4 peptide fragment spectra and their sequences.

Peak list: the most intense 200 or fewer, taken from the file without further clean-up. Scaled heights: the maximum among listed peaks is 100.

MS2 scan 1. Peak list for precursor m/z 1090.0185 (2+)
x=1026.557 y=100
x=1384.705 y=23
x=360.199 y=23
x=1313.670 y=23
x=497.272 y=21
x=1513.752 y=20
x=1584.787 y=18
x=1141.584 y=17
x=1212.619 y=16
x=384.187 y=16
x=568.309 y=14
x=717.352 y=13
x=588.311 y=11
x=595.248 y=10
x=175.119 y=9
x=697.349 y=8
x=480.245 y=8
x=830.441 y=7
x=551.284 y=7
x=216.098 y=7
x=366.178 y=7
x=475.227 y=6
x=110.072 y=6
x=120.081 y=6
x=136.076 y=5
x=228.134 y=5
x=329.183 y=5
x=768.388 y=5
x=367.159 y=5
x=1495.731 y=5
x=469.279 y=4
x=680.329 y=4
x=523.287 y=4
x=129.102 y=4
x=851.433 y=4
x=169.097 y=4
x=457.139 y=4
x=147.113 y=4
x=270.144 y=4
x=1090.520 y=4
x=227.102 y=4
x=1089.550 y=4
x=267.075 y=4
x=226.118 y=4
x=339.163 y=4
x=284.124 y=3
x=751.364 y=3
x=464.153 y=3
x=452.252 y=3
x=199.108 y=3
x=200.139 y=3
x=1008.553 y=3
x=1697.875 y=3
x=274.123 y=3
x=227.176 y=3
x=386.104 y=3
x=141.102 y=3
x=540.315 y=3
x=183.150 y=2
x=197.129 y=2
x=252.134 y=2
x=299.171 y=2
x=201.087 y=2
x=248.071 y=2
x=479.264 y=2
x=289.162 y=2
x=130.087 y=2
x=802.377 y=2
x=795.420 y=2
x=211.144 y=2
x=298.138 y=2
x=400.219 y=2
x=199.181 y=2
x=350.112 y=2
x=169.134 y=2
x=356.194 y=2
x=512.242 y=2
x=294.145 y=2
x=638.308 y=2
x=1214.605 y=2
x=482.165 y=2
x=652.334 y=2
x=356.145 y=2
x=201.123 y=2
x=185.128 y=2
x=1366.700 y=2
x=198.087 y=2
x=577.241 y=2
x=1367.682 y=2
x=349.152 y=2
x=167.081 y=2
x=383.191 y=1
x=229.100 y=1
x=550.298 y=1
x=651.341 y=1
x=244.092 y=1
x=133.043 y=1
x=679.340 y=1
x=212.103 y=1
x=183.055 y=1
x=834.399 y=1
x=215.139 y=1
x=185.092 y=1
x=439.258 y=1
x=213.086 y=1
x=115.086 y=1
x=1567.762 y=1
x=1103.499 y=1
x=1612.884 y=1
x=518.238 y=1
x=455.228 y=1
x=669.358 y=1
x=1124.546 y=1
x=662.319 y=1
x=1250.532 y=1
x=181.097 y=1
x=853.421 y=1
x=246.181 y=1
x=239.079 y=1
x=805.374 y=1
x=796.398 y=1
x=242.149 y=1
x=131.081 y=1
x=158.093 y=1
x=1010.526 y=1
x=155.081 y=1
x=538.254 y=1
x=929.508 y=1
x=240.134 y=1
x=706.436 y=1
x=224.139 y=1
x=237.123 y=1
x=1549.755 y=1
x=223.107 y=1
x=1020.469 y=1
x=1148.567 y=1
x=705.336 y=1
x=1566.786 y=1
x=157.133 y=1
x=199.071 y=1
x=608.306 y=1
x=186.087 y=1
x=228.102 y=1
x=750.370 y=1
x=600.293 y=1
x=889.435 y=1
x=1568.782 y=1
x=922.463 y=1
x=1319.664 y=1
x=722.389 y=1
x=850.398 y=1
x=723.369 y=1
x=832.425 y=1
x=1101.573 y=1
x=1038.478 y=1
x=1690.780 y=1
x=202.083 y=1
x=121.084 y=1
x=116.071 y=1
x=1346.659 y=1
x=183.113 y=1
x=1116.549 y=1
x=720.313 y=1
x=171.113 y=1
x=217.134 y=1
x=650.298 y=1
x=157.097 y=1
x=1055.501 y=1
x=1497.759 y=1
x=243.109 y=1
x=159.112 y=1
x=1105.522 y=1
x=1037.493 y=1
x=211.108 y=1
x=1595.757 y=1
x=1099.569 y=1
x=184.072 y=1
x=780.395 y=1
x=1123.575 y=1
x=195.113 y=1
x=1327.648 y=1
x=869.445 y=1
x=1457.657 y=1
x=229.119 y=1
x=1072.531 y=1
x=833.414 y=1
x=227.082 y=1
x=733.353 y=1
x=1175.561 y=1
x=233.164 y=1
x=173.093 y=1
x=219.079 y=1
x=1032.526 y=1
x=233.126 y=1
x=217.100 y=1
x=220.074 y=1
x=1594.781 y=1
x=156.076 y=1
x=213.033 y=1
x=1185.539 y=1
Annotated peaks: 155.081 [AT-H2O internal], 157.133 [LA-CO internal], 158.093 [y1-NH3+], 169.097 [b2-H3PO4+], 169.134 [PV-CO internal], 173.093 [AT internal], 175.119 [y1+], 183.113 [VT-H2O internal], 185.092 [DP-CO internal], 185.128 [LA internal], 186.087 [AN internal], 197.129 [PV internal], 198.087 [TN-H2O internal], 200.139 [NL-CO internal], 201.087 [AE internal], 201.123 [VT internal], 213.086 [DP internal], 216.098 [TN internal], 217.100 [TN internal 13C], 228.134 [NL internal], 229.119 [LD internal], 239.079 [a2+], 267.075 [b2+], 270.144 [b3-H3PO4+], 284.124 [ADP internal], 289.162 [y2+], 299.171 [NLA internal], 329.183 [TNL internal], 350.112 [b3-H2O+], 360.199 [y3+], 383.191 [ADPV internal], 384.187 [b4-H3PO4+], 400.219 [TNLA internal], 439.258 [PVIE internal], 464.153 [b4-H2O+], 475.227 [y4+], 482.165 [b4+], 497.272 [b5-H3PO4+], 568.309 [b6-H3PO4+], 577.241 [b5-H2O+], 588.311 [y5+], 595.248 [b5+], 697.349 [b7-H3PO4+], 717.352 [y6+], 768.388 [b8-H3PO4+], 830.441 [y7+], 929.508 [y8+], 1008.553 [y9-H2O+], 1026.557 [y9+], 1055.501 [b11-H3PO4+], 1123.575 [y10-H2O+], 1141.584 [y10+], 1212.619 [y11+], 1250.532 [b12+], 1313.670 [y12+], 1366.700 [y13-H2O+], 1367.682 [y13-NH3+], 1384.705 [y13+], 1495.731 [y14-H2O+], 1513.752 [y14+], 1566.786 [y15-H2O+], 1567.762 [y15-NH3+], 1584.787 [y15+], 1697.875 [y16+]
Best candidate: S(+79.97)VTNLAEATADPVIELDANR
How sure: probable, 90%
Alternatives: nothing close

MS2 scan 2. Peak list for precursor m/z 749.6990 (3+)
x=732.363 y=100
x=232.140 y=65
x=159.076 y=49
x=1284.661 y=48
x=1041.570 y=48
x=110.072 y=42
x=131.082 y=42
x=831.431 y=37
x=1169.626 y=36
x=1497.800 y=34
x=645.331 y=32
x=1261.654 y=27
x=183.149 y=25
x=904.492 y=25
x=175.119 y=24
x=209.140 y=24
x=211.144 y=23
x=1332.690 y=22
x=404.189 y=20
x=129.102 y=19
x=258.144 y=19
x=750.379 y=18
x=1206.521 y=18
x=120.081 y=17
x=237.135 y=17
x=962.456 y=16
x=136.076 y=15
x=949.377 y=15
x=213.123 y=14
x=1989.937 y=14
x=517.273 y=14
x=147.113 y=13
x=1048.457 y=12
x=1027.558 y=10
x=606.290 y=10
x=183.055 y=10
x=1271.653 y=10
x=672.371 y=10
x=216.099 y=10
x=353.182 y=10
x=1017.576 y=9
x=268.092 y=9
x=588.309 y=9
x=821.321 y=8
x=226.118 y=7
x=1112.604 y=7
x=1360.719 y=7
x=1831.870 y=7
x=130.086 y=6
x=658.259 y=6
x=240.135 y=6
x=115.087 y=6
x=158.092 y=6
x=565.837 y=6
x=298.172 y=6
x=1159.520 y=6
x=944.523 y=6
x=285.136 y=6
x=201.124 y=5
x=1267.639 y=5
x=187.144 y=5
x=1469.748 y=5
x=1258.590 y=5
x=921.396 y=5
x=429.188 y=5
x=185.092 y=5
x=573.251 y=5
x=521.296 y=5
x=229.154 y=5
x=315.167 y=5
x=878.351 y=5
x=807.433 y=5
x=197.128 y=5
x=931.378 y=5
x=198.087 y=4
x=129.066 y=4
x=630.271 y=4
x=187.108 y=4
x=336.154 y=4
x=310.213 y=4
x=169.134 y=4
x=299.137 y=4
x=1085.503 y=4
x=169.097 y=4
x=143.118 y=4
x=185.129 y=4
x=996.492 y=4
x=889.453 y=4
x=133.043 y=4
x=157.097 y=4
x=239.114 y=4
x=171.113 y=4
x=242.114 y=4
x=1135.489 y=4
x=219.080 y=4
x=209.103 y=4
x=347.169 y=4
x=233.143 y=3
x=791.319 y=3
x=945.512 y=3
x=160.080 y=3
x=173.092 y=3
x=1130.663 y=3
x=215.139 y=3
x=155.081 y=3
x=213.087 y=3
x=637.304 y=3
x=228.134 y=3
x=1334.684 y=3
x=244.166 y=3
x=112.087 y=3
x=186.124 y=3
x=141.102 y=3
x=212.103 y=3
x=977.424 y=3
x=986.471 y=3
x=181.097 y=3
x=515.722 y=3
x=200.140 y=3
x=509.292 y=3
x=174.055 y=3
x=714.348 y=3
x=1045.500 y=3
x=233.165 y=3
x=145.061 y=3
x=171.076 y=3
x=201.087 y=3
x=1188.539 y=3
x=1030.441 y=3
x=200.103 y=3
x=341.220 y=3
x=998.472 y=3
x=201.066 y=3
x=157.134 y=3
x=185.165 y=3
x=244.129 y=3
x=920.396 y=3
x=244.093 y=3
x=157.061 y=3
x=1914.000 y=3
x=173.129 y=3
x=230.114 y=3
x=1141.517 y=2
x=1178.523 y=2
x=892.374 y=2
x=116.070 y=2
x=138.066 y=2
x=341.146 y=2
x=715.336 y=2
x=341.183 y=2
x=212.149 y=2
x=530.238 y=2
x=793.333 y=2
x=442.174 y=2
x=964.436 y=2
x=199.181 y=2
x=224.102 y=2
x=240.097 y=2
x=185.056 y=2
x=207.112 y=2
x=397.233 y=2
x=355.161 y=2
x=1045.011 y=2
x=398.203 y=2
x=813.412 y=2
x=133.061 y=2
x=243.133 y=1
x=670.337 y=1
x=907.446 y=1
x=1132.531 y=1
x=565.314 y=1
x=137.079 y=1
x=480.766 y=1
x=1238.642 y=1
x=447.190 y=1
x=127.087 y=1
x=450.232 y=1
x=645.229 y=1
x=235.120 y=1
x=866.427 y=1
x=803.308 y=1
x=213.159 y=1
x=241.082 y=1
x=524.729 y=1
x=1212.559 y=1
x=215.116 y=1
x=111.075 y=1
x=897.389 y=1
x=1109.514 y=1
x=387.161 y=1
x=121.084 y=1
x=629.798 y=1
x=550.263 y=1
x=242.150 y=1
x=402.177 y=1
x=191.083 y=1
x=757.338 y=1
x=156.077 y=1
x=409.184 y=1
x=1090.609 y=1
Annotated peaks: 110.072 [immonium H], 111.075 [immonium H 13C], 112.087 [immonium R-NH3], 129.066 [GA internal], 129.102 [VG-CO internal], 131.082 [a2+], 133.043 [immonium C(cam)], 136.076 [immonium Y], 137.079 [immonium Y 13C], 141.102 [AP-CO internal], 143.118 [AV-CO internal], 145.061 [SG internal], 157.097 [VG internal], 157.134 [AL-CO internal], 158.092 [y1-NH3+], 159.076 [b2+], 160.080 [b2+ 13C], 169.097 [AP internal], 171.113 [AV internal], 175.119 [y1+], 183.149 [PL-CO internal], 185.129 [AL internal], 185.165 [LV-CO internal], 187.108 [VS internal], 198.087 [SGA-H2O internal], 211.144 [PL internal], 212.149 [PL internal 13C], 213.159 [LV internal], 215.116 [y2-NH3+], 216.099 [SGA internal], 226.118 [GAP internal], 228.134 [AVG internal], 232.140 [y2+], 233.143 [y2+ 13C], 239.114 [TH internal], 240.135 [b3-H2O+], 242.150 [GAL internal], 244.129 [VSG internal], 258.144 [b3+], 310.213 [PLV internal], 315.167 [b4+], 347.169 [y3+], 387.161 [y4-NH3+], 398.203 [b5-H2O+], 402.177 [THY internal], 404.189 [y4+], 429.188 [HYGA internal], 517.273 [y5+], 588.309 [y6+], 645.331 [y7+], 714.348 [y8-H2O+], 715.336 [y8-NH3+], 732.363 [y8+], 831.431 [y9+], 897.389 [b9-H2O+], 944.523 [y10+], 986.471 [y20-H2O++], 1041.570 [y11+], 1045.011 [y21++], 1112.604 [y12+], 1135.489 [b11+], 1169.626 [y13+], 1178.523 [a12+], 1206.521 [b12+], 1332.690 [y14+], 1469.748 [y15+], 1831.870 [y18+], 1989.937 [y20+]
Best candidate: SAVGTTC(+57.02)THYGAPLVSGALGDGR
How sure: secure, 99%
Alternatives: nothing close

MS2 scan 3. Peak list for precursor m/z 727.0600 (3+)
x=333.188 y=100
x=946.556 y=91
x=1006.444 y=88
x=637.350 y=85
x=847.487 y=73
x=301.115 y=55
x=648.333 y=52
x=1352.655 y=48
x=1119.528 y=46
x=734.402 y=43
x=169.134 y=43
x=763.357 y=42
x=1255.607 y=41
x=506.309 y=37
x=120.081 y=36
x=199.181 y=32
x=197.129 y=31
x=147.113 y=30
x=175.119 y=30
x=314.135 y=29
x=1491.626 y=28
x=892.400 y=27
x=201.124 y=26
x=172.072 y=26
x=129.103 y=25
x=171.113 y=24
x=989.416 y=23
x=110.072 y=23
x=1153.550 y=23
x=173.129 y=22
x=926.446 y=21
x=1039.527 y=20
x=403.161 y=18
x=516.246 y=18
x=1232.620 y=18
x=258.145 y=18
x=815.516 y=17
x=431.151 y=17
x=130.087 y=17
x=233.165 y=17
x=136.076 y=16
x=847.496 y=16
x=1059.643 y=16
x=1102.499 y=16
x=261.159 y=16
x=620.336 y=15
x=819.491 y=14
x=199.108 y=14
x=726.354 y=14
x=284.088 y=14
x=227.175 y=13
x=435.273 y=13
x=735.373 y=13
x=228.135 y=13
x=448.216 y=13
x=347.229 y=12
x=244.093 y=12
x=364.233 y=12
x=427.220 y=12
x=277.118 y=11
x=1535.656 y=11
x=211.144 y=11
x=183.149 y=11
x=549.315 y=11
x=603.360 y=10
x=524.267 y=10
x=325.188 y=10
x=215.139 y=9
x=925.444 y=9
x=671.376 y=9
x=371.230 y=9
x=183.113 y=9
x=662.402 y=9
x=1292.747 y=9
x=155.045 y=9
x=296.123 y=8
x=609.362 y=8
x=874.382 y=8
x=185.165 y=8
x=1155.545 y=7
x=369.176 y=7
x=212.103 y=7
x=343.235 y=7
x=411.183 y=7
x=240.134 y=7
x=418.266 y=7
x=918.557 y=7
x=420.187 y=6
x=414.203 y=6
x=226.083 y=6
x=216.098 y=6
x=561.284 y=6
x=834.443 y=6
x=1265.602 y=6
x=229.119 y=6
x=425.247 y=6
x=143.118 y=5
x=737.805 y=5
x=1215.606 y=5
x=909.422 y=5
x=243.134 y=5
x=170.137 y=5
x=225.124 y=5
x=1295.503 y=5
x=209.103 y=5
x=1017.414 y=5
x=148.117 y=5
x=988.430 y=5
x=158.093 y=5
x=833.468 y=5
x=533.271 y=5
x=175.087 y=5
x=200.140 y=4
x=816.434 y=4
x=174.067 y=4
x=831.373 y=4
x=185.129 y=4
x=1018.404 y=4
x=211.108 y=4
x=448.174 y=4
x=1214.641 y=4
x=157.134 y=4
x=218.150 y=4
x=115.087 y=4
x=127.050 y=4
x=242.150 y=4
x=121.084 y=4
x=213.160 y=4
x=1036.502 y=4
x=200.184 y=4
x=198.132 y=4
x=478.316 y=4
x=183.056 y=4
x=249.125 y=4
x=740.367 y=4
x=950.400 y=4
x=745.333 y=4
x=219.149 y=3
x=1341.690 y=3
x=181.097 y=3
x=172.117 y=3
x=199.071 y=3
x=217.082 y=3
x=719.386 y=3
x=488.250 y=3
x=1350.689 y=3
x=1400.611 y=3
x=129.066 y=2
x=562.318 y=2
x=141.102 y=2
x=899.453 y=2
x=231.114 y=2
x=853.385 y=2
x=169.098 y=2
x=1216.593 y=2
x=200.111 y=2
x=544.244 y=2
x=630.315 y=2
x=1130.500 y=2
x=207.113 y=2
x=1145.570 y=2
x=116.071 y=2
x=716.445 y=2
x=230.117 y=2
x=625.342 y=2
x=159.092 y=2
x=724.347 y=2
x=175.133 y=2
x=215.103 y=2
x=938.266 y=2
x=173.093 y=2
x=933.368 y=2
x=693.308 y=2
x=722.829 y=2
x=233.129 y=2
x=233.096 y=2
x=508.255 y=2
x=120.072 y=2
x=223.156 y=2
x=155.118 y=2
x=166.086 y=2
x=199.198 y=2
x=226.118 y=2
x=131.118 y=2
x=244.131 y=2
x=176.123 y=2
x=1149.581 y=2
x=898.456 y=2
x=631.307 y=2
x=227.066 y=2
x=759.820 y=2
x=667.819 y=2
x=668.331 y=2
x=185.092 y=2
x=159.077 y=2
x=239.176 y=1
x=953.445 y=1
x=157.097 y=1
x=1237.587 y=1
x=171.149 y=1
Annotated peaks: 110.072 [immonium H], 158.093 [y1-NH3+], 159.077 [GT internal], 173.129 [SL-CO internal], 175.119 [y1+], 176.123 [y1+ 13C], 183.113 [SL-H2O internal], 183.149 [PL-CO internal], 185.165 [LV-CO internal], 199.181 [a2+], 200.140 [LN-CO internal], 201.124 [SL internal], 209.103 [HA internal], 211.144 [PL internal], 213.160 [LV internal], 216.098 [y4-NH3++], 226.083 [NE-H2O internal], 227.175 [b2+], 228.135 [LN internal], 229.119 [LD internal], 244.093 [NE internal], 333.188 [y3+], 364.233 [b3+], 411.183 [HAAM internal], 435.273 [b4+], 448.216 [y4+], 478.316 [a5+], 506.309 [b5+], 630.315 [y6-H2O+], 631.307 [y6-NH3+], 637.350 [b6+], 648.333 [y6+], 734.402 [b7+], 763.357 [y7+], 819.491 [a8+], 847.487 [b8+], 892.400 [y8+], 899.453 [y17-NH3++], 918.557 [a9+], 946.556 [b9+], 988.430 [y9-H2O+], 989.416 [y9-NH3+], 1006.444 [y9+], 1059.643 [b10+], 1102.499 [y10-NH3+], 1119.528 [y10+], 1232.620 [y11+]
Best candidate: LLHAAMPLVILNEDSLDGTR picked at isotope +1
How sure: secure, 99%
Alternatives: nothing close

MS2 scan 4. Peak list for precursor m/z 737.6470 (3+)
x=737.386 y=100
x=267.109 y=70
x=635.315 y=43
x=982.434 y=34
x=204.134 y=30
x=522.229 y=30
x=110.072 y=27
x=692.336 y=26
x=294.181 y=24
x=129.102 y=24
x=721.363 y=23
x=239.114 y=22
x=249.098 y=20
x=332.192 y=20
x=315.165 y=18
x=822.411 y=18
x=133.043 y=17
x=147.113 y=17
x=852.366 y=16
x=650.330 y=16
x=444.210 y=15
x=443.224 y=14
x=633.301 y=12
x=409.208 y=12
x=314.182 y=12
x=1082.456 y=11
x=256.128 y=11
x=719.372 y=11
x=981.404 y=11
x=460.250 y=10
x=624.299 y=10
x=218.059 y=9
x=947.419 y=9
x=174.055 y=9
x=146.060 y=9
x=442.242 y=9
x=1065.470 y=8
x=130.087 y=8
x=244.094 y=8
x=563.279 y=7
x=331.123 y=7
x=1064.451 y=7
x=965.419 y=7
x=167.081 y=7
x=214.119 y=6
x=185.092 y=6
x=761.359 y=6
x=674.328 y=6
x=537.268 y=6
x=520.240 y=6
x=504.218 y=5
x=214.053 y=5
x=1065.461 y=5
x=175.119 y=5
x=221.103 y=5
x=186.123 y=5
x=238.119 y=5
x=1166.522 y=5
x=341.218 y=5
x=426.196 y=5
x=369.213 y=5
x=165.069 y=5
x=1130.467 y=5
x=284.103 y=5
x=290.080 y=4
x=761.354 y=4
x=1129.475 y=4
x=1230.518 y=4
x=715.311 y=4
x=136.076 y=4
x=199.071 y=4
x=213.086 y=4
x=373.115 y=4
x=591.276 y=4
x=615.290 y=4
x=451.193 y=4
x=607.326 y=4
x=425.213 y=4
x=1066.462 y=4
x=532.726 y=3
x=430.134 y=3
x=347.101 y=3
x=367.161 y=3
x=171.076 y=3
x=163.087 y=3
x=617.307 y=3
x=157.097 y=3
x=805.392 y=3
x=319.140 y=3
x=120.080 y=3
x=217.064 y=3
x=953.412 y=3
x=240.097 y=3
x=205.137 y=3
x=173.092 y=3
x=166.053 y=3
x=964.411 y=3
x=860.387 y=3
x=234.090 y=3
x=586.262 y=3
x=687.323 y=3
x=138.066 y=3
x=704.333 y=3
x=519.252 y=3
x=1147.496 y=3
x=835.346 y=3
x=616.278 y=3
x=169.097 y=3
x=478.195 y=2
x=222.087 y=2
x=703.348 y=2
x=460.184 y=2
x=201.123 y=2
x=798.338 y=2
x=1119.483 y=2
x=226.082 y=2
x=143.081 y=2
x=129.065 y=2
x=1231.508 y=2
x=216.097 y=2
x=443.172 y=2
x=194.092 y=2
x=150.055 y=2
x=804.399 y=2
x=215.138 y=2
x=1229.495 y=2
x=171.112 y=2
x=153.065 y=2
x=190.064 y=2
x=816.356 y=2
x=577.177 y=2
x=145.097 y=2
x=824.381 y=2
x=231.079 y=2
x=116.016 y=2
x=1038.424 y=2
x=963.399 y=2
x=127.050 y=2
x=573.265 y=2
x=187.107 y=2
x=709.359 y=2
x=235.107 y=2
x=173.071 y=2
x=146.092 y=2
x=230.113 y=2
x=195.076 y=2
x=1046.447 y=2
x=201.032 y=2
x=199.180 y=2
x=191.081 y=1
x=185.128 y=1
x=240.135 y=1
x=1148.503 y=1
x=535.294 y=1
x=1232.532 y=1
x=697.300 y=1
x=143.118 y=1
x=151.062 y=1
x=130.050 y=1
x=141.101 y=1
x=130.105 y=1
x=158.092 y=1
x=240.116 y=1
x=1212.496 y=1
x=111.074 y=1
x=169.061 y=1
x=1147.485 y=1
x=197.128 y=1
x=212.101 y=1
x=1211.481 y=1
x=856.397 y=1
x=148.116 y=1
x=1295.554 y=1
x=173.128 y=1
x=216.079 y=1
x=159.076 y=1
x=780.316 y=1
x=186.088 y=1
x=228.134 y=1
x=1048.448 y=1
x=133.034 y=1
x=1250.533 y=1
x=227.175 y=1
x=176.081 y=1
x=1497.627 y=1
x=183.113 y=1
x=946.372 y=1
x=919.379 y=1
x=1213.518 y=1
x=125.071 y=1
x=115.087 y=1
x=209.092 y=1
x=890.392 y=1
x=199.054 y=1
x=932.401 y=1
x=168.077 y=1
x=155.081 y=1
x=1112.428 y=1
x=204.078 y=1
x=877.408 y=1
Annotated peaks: 110.072 [immonium H], 111.074 [immonium H 13C], 129.102 [y1-H2O+], 130.087 [y1-NH3+], 130.105 [y1-H2O+ 13C], 133.043 [immonium C(cam)], 143.118 [LG-CO internal], 145.097 [TA-CO internal], 147.113 [y1+], 148.116 [y1+ 13C], 155.081 [TA-H2O internal], 157.097 [PS-CO internal], 158.092 [QG-CO internal], 159.076 [SA internal], 167.081 [PS-H2O internal], 171.112 [LG internal], 173.092 [TA internal], 185.092 [PS internal], 185.128 [AL internal], 186.088 [QG internal], 186.123 [y2-H2O+], 187.107 [y2-NH3+], 190.064 [GC(+57.02)-CO internal], 204.134 [y2+], 205.137 [y2+ 13C], 218.059 [GC(+57.02) internal], 238.119 [PSA-H2O internal], 239.114 [a2+], 240.116 [a2+ 13C], 249.098 [b2-H2O+], 256.128 [PSA internal], 267.109 [b2+], 290.080 [C(+57.02)E internal], 314.182 [y3-H2O+], 315.165 [y3-NH3+], 319.140 [W(+3.99)Q internal], 332.192 [y3+], 347.101 [GC(+57.02)E internal], 369.213 [PSAL internal], 442.242 [y4-H2O+], 443.224 [y4-NH3+], 451.193 [b4+], 460.184 [LGC(+57.02)E internal], 460.250 [y4+], 504.218 [b5-H2O+], 522.229 [b5+], 532.726 [b10-H2O++], 586.262 [PSALGC(+57.02) internal], 617.307 [b6-H2O+], 633.301 [y5-NH3+], 635.315 [b6+], 650.330 [y5+], 674.328 [b7-H2O+], 692.336 [b7+], 704.333 [y6-NH3+], 721.363 [y6+], 804.399 [y7-H2O+], 822.411 [y7+], 852.366 [b8+], 953.412 [a9+], 963.399 [b9-H2O+], 964.411 [y17-NH3++], 965.419 [y8-NH3+], 981.404 [b9+], 982.434 [y8+], 1064.451 [b10-H2O+], 1065.461 [b10-H2O+ 13C], 1065.470 [y9-CH4SO+], 1066.462 [b10-H2O+ 13C2], 1082.456 [b10+], 1129.475 [y9+], 1166.522 [y10-CH4SO+], 1211.481 [b11-H2O+], 1229.495 [b11+], 1230.518 [y10+]
Best candidate: HEPSALGC(+57.02)ETM(+15.99)C(+57.02)TAW(+3.99)QQGK
How sure: probable, 90%
Alternatives: nothing close

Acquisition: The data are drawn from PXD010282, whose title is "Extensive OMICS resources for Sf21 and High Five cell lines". Species listed for the study: Spodoptera frugiperda and Trichoplusia ni. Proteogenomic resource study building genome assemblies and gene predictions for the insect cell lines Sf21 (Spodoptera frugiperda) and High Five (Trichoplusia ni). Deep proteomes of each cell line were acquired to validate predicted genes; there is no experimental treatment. The digestion used trypsin. Fragments with a clear isotope pattern were recalculated as singly charged ions.